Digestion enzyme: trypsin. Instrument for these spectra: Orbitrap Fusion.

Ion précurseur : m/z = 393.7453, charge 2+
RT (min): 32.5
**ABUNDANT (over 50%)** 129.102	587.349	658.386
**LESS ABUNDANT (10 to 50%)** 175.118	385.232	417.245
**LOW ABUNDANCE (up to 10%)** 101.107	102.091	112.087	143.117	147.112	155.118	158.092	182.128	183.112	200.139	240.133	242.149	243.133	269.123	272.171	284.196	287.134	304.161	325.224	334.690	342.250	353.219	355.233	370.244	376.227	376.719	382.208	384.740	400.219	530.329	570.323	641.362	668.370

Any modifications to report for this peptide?
The answer is no.

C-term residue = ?
Arginine (R)

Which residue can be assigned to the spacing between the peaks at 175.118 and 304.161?
For a gap of 129.043, the match is glutamate (E), with residue mass 129.043.

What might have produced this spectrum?
#1 KAGILER 0.99

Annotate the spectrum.
175.118 (y1), 304.161 (y2), 417.245 (y3), 530.329 (y4), 587.349 (y5), 658.386 (y6), 200.139 (b2), 370.244 (b4), 158.092 (y1-NH3), 287.134 (y2-NH3), 400.219 (y3-NH3), 570.323 (y5-NH3), 641.362 (y6-NH3), 182.128 (b2-H2O), 183.112 (b2-NH3), 240.133 (b3-NH3), 353.219 (b4-NH3), 101.107 (a1), 342.250 (a4), 384.740 (precursor-H2O++), 385.232 (precursor-NH3++), 242.149 (internal AGI), 243.133 (internal LE), 284.196 (internal GIL), 355.233 (internal AGIL), 112.087 (imm. R-NH3)

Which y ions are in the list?
y1, y2, y3, y4, y5 and y6.

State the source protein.
Glutamate dehydrogenase (ABID13_005335, A0A3E2V723, Enterocloster citroniae), residues 45 to 51; the same sequence is also encoded elsewhere (other genes: 1).